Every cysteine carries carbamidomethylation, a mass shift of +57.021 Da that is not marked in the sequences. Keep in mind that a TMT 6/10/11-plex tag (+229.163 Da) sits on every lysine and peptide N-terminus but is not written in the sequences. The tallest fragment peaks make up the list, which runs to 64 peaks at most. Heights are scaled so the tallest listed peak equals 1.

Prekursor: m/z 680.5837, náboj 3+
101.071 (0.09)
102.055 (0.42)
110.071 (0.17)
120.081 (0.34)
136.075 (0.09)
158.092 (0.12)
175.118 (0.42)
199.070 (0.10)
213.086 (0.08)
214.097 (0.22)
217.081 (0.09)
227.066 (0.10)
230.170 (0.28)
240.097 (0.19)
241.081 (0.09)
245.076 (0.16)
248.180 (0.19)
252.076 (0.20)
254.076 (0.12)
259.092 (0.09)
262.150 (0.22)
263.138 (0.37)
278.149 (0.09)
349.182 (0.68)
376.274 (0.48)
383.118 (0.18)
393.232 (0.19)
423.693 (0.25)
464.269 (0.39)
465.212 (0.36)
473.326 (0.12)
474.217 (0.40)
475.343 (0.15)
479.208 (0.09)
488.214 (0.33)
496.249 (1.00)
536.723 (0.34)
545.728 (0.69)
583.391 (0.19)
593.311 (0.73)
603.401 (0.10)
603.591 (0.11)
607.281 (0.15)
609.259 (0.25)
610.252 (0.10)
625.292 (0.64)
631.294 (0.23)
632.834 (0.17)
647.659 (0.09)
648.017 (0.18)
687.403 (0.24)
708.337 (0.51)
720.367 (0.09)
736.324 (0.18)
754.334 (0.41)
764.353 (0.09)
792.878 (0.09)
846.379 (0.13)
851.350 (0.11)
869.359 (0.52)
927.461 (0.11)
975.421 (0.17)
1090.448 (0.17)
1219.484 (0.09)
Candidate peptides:
1. YAEDS(+79.97)S(+79.97)EDEEFSSR (near certain, 99%)
PTMs: phosphorylation on S5 and phosphorylation on S6
Chemical formula: C75[13C]4H117N18[15N]O40P2
Monoisotopic mass: 2038.7285 Da
Matched intensity: 50%
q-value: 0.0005
Protein match: Nipped-B-like protein A (nipbla, F5HSE3)
Position in protein: 640-653
Species: Danio rerio
Observed mass: 2038.729 Da
Residues the ladder does not order: S5-E7
Explained peaks:
102.055: Imm-E
120.081: Imm-F
136.075: Imm-Y
158.092: y1-NH3
175.118: y1
217.081: internal-ED-CO
227.066: internal-ED-H2O
230.170: intact tag
241.081: internal-EE-H2O
245.076: internal-ED
259.092: internal-EE
262.150: y2
349.182: y3
393.232: b1
464.269: b2
496.249: y4
593.311: b3
607.281: y5-H2O
625.292: y5
708.337: b4
736.324: y6-H2O
754.334: y6
851.350: y7-H2O
869.359: y7

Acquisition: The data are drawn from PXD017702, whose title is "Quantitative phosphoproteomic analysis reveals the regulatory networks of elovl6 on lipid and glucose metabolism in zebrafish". The sample was prepared from Danio rerio. Proteolytic enzyme: trypsin. Spectra were recorded on Q Exactive Plus using HCD fragmentation.